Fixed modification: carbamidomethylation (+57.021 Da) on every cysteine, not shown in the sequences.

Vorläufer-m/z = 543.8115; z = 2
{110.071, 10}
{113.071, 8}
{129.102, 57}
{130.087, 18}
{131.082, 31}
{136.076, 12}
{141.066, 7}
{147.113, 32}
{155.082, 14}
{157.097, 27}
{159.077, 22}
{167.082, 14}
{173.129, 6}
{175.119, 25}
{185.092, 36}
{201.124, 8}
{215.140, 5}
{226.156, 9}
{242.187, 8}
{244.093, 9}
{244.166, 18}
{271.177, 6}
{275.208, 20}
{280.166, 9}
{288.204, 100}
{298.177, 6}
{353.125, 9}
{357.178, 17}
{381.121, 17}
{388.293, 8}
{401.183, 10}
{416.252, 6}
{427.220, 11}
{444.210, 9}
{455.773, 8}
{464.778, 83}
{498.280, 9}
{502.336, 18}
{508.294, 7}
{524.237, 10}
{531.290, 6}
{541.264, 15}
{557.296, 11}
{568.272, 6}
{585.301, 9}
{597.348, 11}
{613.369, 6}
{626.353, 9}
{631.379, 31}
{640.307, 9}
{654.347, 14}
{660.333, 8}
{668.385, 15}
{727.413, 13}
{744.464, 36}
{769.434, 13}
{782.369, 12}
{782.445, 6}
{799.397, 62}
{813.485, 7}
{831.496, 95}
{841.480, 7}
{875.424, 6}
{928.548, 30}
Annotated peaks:
y1	147.113
y2	275.208
y3	388.293
y4	502.336
y5	631.379
y6	744.464
y7	831.496
y7(2+)	416.252
y8	928.548
y8(2+)	464.778
y9(2+)	508.294
b2	159.077
y1-H2O	129.102
y1-NH3	130.087
y5-H2O	613.369
y7-H2O	813.485
y8-H2O(2+)	455.773
b2-H2O	141.066
a2	131.082
int. PSI-H2O	280.166
int. PSI	298.177
int. IEN	357.178
int. PSIE	427.220
int. SIEN	444.210
int. PSIEN	541.264
int. PSIENL	654.347
Leading candidate: ASPSIENLKK, 0.99
PTMs: none | Matched intensity: 51% | From protein: Cupin domain protein (HMPREF0397_1785, D5RF00) | Taxon: Fusobacterium nucleatum

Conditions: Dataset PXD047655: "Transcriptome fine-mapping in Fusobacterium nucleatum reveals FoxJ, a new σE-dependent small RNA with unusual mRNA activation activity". The sample was prepared from Fusobacterium nucleatum subsp. nucleatum ATCC 23726. Recorded for this sample: strain: ATCC 23726; material: cells; genome: NZ_CP028109.1. The protease here was trypsin. The instrument was Orbitrap Fusion, and the fragmentation method was HCD.